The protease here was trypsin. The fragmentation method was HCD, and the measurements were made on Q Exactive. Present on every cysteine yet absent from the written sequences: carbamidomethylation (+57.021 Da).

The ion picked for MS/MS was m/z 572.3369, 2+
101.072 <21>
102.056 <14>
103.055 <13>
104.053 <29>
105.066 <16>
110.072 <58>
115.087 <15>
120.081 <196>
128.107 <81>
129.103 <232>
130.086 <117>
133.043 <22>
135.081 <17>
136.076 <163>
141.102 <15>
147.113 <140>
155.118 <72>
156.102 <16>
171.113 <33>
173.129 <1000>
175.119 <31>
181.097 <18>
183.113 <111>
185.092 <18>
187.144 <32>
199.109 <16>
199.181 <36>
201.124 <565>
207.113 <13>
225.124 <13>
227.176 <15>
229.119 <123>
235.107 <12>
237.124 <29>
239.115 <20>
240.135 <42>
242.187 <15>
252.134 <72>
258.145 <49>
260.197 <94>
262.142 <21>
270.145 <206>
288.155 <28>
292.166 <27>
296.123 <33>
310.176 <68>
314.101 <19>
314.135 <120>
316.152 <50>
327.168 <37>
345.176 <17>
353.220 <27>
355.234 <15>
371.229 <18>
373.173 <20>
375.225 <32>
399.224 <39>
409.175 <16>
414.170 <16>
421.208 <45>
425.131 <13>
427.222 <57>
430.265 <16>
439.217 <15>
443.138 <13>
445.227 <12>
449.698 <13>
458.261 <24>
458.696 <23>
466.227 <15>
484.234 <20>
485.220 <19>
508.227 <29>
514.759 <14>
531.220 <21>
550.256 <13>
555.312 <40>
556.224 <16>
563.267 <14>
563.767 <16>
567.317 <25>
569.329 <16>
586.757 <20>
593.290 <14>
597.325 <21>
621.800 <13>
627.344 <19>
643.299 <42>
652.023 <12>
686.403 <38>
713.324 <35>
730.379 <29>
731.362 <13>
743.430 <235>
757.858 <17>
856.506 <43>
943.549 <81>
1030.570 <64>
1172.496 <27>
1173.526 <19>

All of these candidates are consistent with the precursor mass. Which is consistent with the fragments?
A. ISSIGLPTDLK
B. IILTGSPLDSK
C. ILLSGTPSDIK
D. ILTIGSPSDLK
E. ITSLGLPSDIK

Answer: A
Number of matched b and y ions: 11 for A, 3 for B, 5 for C, 5 for D and 4 for E.

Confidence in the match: 99%
Fragment assignments:
* 173.129 = a2
* 201.124 = b2
* 743.430 = y7
* 129.103 = y1-H2O
* 270.145 = b3-H2O
* 147.113 = y1
* 229.119 = int(DL)
* 314.135 = int(PTD)
* 130.086 = y1-NH3
* 183.113 = b2-H2O
* 260.197 = y2
* 943.549 = y9
* 1030.570 = y10
* 427.222 = int(LPTD)
* 258.145 = int(SIG)
* 856.506 = y8
* 240.135 = int(SIG-H2O)
* 555.312 = y5-H2O
* 686.403 = y6
* 171.113 = int(IG)
* 296.123 = int(PTD-H2O)
* 375.225 = y3
* 288.155 = b3
* 458.261 = b5
* 181.097 = int(PT-H2O)
* 371.229 = int(SIGL)
* 345.176 = int(SSIG)
* 199.109 = int(PT)
* 430.265 = a5
* 242.187 = y2-H2O